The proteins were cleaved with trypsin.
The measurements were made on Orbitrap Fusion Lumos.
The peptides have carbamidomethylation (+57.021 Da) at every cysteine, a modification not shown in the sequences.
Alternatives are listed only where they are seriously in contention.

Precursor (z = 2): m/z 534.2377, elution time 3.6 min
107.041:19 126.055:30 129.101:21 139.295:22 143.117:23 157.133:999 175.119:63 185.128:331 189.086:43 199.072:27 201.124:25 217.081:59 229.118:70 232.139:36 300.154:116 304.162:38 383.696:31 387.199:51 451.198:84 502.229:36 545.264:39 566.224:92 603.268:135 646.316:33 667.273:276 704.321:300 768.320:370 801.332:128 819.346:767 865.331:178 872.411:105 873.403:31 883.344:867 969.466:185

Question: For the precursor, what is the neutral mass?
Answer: Computed: 1066.461 Da. Method: (m/z − 1.00728) × 2.

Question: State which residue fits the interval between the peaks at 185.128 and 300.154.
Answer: The residue matching the gap of 115.026 is aspartate (D), residue mass 115.027.

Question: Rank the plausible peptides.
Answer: ALDTTDM[+15.9949]ER - near certain

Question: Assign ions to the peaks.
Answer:
157.133: a2
175.119: y1
185.128: b2
189.086: int DT-CO
199.072: int DT-H2O
201.124: int LD-CO
217.081: int DT
229.118: int LD
300.154: b3
304.162: y2
387.199: y3-CH4SO
451.198: y3
566.224: y4
603.268: y5-CH4SO
667.273: y5
704.321: y6-CH4SO
768.320: y6
819.346: y7-CH4SO
865.331: y7-H2O
883.344: y7